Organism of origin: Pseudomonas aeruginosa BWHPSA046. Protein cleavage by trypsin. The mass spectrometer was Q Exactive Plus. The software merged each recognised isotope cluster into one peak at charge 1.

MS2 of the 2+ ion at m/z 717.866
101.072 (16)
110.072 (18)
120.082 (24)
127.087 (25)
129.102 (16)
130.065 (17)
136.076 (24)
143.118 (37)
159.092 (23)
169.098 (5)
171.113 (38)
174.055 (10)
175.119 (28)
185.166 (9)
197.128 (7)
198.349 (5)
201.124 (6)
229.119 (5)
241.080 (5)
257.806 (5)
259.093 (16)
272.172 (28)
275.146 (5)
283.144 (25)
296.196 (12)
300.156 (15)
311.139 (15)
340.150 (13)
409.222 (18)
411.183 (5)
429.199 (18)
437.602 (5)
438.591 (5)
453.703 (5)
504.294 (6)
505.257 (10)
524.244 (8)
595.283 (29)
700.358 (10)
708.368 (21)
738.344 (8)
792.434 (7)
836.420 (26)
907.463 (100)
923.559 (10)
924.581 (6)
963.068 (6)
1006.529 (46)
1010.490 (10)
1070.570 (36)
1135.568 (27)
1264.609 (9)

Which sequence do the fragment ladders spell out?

The neutral mass calculated from the precursor m/z 717.866 and charge 2+ is 1433.717 Da.

Start at 19.018 (water plus a proton) and follow the y series from the C-terminus:
y1 175.119: +156.101 = R
y3 409.222: +234.103 = possibly A + Y, or F + S, or H + P (order not shown)
y4 524.244: +115.022 = D
y5 595.283: +71.039 = A
y6 708.368: +113.085 = L/I
y7 836.420: +128.052 = Q
y8 907.463: +71.043 = A
y9 1006.529: +99.066 = V
y10 1135.568: +129.039 = E
y11 1264.609: +129.041 = E
Final y -> MH+: 170.12 = possibly A + V, or G + L/I (order not shown)

From the N-terminus, the b series, with one proton (1.007) as its origin:
b2 171.113: +170.106 = possibly A + V, or G + L/I (order not shown)
b3 300.156: +129.043 = E
b4 429.199: +129.043 = E

Together the steps give {170.106}EEVAQLAD{234.103}R, with each open stretch written as its mass. Leu and Ile weigh the same, so both are written L.

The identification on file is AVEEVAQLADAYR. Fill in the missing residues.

The gap of 170.106 is AV, calculated 170.106.
The gap of 234.103 is AY, calculated 234.100.
The whole peptide comes to 1433.715 Da, against 1433.717 measured.

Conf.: 0.99
Matched peaks: 101.072 [imm. Q] | 136.076 [imm. Y] | 143.118 [a2] | 171.113 [b2] | 175.119 [y1] | 201.124 [internal-VE-CO] | 229.119 [internal-VE] | 241.080 [internal-EE-H2O] | 259.093 [internal-EE] | 300.156 [b3] | 409.222 [y3] | 411.183 [b4-H2O] | 429.199 [b4] | 524.244 [y4] | 595.283 [y5] | 708.368 [y6] | 836.420 [y7] | 907.463 [y8] | 1006.529 [y9] | 1135.568 [y10] | 1264.609 [y11]